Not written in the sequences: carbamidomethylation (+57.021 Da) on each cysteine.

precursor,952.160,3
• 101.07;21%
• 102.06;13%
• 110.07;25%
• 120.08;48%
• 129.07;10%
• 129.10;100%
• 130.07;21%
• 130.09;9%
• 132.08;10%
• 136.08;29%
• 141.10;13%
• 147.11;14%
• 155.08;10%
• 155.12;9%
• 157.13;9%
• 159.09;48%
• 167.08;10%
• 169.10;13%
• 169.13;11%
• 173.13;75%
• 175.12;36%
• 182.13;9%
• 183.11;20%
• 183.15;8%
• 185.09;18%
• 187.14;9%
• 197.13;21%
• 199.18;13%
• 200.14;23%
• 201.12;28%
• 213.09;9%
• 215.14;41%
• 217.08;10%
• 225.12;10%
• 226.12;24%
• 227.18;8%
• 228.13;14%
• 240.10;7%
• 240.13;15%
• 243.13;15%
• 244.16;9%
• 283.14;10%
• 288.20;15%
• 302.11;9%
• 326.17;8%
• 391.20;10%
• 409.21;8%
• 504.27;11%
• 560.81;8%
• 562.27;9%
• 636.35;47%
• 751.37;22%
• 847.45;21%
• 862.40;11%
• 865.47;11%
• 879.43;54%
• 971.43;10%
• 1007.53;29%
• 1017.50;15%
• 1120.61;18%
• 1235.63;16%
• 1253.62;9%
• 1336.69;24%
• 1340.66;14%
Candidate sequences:
  QVGNKTECALLGFVTDLKQDYQAVR at M+1, highly likely
Molecular formula: C124H201N35O40S; Protein match: Plasma membrane calcium-transporting ATPase 4 (ATP2B4, P23634); Species: Homo sapiens; Measured neutral mass: 2853.458 Da (M+1 peak); Residues whose order the peaks leave open: Q1-V2, G3-V14, Y21-V24
Assigned peaks:
• 101.07;21% "a1"
• 102.06;13% "immonium E"
• 110.07;25% "none"
• 120.08;48% "immonium F"
• 129.07;10% "none"
• 129.10;100% "none"
• 130.07;21% "none"
• 130.09;9% "none"
• 132.08;10% "none"
• 136.08;29% "immonium Y"
• 141.10;13% "none"
• 147.11;14% "none"
• 155.08;10% "none"
• 155.12;9% "none"
• 157.13;9% "none"
• 159.09;48% "none"
• 167.08;10% "none"
• 169.10;13% "none"
• 169.13;11% "none"
• 173.13;75% "none"
• 175.12;36% "y1"
• 182.13;9% "none"
• 183.11;20% "none"
• 183.15;8% "none"
• 185.09;18% "none"
• 187.14;9% "none"
• 197.13;21% "none"
• 199.18;13% "none"
• 200.14;23% "a2"
• 201.12;28% "none"
• 213.09;9% "none"
• 215.14;41% "none"
• 217.08;10% "none"
• 225.12;10% "none"
• 226.12;24% "none"
• 227.18;8% "none"
• 228.13;14% "b2"
• 240.10;7% "none"
• 240.13;15% "none"
• 243.13;15% "none"
• 244.16;9% "none"
• 283.14;10% "none"
• 288.20;15% "none"
• 302.11;9% "none"
• 326.17;8% "none"
• 391.20;10% "none"
• 409.21;8% "none"
• 504.27;11% "y8^2+"
• 560.81;8% "y9^2+"
• 562.27;9% "none"
• 636.35;47% "y5"
• 751.37;22% "y6"
• 847.45;21% "none"
• 862.40;11% "y7-NH3"
• 865.47;11% "none"
• 879.43;54% "y7"
• 971.43;10% "b9-NH3"
• 1007.53;29% "y8"
• 1017.50;15% "none"
• 1120.61;18% "y9"
• 1235.63;16% "y10"
• 1253.62;9% "b12-H2O"
• 1336.69;24% "y11"
• 1340.66;14% "none"

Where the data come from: Source organism: Homo sapiens. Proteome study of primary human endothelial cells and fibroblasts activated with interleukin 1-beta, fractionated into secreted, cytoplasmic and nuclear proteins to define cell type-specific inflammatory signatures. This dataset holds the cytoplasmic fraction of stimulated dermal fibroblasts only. Conditions of this sample: material: primary fibroblasts; treatment: interleukin 1-beta; extract: cytoplasmic fraction; method: Q Exactive, data-dependent, label-free. Digestion of the proteins employed trypsin. Fragmentation mode: HCD.